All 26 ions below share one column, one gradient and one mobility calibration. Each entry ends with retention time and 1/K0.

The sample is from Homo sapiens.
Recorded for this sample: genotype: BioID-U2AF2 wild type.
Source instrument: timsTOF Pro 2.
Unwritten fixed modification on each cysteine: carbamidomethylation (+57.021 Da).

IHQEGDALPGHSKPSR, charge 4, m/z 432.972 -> 1/K0 0.787, RT 22.1 min
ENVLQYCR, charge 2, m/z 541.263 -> 1/K0 0.885, RT 42.3 min
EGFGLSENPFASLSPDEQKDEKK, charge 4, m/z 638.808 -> 1/K0 0.894, RT 73.7 min
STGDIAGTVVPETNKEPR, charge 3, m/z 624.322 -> 1/K0 0.945, RT 47.3 min
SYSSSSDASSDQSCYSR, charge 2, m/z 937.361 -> 1/K0 1.104, RT 27.4 min
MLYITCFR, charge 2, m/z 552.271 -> 1/K0 0.911, RT 59.3 min
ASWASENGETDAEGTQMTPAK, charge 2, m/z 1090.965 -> 1/K0 1.213, RT 49.2 min
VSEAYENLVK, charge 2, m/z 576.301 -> 1/K0 0.916, RT 50.1 min
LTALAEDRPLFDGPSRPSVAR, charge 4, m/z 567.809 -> 1/K0 0.906, RT 59.7 min
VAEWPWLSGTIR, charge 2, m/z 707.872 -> 1/K0 0.981, RT 85.5 min
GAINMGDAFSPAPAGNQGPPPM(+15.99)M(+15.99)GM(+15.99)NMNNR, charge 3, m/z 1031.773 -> 1/K0 1.047, RT 63.1 min
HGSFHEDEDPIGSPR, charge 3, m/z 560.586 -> 1/K0 0.884, RT 34.0 min
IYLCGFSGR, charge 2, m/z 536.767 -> 1/K0 0.903, RT 58.0 min
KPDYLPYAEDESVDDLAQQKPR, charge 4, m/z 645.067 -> 1/K0 0.954, RT 61.1 min
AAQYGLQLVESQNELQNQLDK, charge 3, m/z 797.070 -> 1/K0 1.038, RT 77.6 min
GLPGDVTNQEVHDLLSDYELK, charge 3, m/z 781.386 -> 1/K0 0.966, RT 86.7 min
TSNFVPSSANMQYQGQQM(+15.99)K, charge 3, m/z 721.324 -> 1/K0 0.932, RT 52.6 min
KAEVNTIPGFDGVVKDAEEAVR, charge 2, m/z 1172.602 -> 1/K0 1.318, RT 77.5 min
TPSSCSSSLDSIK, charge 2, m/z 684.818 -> 1/K0 1.039, RT 38.2 min
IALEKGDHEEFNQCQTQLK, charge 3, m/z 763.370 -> 1/K0 0.972, RT 44.7 min
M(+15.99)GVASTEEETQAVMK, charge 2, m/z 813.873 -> 1/K0 1.070, RT 46.8 min
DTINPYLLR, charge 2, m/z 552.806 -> 1/K0 0.921, RT 65.3 min
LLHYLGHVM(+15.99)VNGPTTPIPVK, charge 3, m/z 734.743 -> 1/K0 0.954, RT 64.1 min
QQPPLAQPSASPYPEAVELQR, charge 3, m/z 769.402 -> 1/K0 1.031, RT 67.8 min
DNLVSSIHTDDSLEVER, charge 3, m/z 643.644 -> 1/K0 0.876, RT 62.3 min
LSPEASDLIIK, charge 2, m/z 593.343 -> 1/K0 0.920, RT 62.3 min